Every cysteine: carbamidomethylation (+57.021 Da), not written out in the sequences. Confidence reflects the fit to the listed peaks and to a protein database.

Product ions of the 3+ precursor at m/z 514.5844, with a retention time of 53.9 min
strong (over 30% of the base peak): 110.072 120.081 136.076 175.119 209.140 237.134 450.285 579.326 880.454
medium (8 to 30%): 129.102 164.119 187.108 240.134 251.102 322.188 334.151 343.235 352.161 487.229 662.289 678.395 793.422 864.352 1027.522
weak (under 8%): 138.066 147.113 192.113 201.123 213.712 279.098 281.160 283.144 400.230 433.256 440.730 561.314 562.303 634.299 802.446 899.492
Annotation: y1 175.119, y2 322.188, y3 450.285, y4 579.326, y5 678.395, y6 793.422, y7 880.454, y7 2+ 440.730, y8 1027.522, b2 237.134, b3 352.161, b5 662.289, b7 864.352, y3-NH3 433.256, y4-H2O 561.314, y4-NH3 562.303, y4-H2O 2+ 281.160, b3-H2O 334.151, a2 209.140, a5 634.299, int DY-CO 251.102, int DY 279.098, immonium H 110.072, immonium F 120.081, immonium Y 136.076
Ranking:
- HVDYFSDVEKFR	99%
Elemental formula: C71H100N18O21 | Calculated monoisotopic mass: 1540.7310 Da | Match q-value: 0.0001 | Protein match: Sushi, von Willebrand factor type A, EGF and pentraxin domain-containing protein 1 (DPMN_082738, A0A9D3Y9T2) | Measured neutral mass: 1540.731 Da | Stretches of unproven order: H1-V2

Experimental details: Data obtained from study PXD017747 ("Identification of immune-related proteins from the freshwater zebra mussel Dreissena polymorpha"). Organism(s): Dreissena polymorpha. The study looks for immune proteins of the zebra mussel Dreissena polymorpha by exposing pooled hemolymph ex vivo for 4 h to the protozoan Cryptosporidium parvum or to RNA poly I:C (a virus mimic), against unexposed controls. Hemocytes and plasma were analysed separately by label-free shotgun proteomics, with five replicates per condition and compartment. Protein cleavage by trypsin. The mass spectrometer was Q Exactive HF.